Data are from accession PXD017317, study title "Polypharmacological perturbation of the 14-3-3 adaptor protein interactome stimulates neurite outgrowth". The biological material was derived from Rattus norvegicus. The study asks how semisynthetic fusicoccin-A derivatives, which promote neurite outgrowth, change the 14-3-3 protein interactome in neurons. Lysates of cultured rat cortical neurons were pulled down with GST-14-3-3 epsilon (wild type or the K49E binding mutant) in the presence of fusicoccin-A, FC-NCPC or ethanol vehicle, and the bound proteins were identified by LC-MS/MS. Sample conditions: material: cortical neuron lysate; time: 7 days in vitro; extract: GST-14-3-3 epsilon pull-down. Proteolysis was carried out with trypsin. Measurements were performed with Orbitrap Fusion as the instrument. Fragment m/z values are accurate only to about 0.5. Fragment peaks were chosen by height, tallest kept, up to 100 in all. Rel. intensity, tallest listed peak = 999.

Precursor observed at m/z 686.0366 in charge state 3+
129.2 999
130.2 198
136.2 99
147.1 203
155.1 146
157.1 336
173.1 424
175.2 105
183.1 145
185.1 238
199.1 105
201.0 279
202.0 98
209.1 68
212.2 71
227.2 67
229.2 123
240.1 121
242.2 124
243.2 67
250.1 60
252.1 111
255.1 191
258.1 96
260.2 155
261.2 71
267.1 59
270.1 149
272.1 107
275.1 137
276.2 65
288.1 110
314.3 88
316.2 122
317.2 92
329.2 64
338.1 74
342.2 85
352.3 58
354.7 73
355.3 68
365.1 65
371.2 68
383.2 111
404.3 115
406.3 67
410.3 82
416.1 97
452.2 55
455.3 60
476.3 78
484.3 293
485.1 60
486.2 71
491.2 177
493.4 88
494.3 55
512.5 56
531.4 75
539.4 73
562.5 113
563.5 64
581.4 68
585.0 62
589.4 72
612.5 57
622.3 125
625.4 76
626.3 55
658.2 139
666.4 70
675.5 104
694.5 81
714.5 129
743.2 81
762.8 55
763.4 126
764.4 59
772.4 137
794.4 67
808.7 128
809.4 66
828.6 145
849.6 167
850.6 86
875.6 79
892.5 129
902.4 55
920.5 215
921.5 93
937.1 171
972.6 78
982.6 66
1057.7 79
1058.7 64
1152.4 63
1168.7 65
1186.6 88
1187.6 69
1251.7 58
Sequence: EASLLDLKEHASSLASSGLK
Match confidence: very strong
Modifications: none
Molecular formula: C88H150N24O32
Calculated mass: 2055.0848 Da
Precursor mass error: +1.5 ppm
Explained intensity: 40%
Bonds covered: 16 of 19
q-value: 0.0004
Protein's organism: Rattus norvegicus
Precursor neutral mass: 2055.088 Da
Order not fixed by the main ion series: E1-A2, L5-D6
Matched peaks: 147.1: y(1), 260.2: y(2), 317.2: y(3), 404.3: y(4), 491.2: y(5), 562.5: y(6), 675.5: y(7), 849.6: y(9), 920.5: y(10), 1057.7: y(11), 1186.6: y(12), 658.2: y(13)^2, 714.5: y(14)^2, 828.6: y(16)^2, 201.0: b(2), 288.1: b(3), 129.2: y(1)-18, 242.2: y(2)-18, 183.1: b(2)-18, 270.1: b(3)-18, 383.2: b(4)-18, 982.6: b(9)-17, 173.1: a(2), 850.6: y(9) isotope, 921.5: y(10) isotope, 1058.7: y(11) isotope, 1187.6: y(12) isotope